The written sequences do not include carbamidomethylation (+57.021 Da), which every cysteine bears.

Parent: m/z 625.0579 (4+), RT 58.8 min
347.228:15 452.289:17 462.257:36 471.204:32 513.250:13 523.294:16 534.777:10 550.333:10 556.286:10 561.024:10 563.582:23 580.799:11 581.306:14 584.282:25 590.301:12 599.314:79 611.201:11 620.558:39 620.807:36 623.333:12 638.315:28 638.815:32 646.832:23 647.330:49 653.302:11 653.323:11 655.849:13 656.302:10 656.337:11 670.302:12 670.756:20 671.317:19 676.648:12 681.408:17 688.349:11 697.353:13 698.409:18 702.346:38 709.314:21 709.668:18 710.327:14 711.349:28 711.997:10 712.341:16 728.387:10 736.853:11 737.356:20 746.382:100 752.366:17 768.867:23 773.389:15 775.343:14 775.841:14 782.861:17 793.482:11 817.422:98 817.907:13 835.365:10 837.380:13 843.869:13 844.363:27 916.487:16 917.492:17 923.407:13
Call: EIKVDLIHDDDQCVAFHDISK (0.99)
Formula: C108H169N29O37S | Monoisotopic mass: 2496.1955 Da | Error: +2.8 ppm | Matched intensity: 63% | Bond coverage: 14 of 20 | Order not shown by the fragments: E1-I2, D5-L6, I19-K21
Identified fragments:
  746.38 y6
  817.42 y7
  599.31 y5
  647.33 b11++
  620.56 precursor-H2O++++
  702.35 b12-H2O++
  620.81 precursor-NH3++++
  462.26 y4
  638.82 b11-NH3++
  711.35 b12++
  638.32 b11-H2O++
  709.31 y12-NH3++
  709.67 y18+++
  698.41 b6
  452.29 b4-H2O
  752.37 y19+++
  782.86 b13-NH3++
  917.49 y8 M+1
  523.29 b9-H2O++
  916.49 y8
  347.23 y3
  775.84 y13++ M+1
  581.31 y5-H2O
  775.34 y13++
  843.87 y14++
  513.25 internal-FHDI
  676.65 y17+++
  793.48 b7-H2O
  580.80 b10-H2O++
  728.39 y6-H2O
  835.37 y14-NH3++

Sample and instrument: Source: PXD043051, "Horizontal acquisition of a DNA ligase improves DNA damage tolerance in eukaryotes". Taxonomy: Adineta vaga. Sample conditions: material: whole animal soluble protein extract. Digest: trypsin. MS/MS acquired on timsTOF Pro.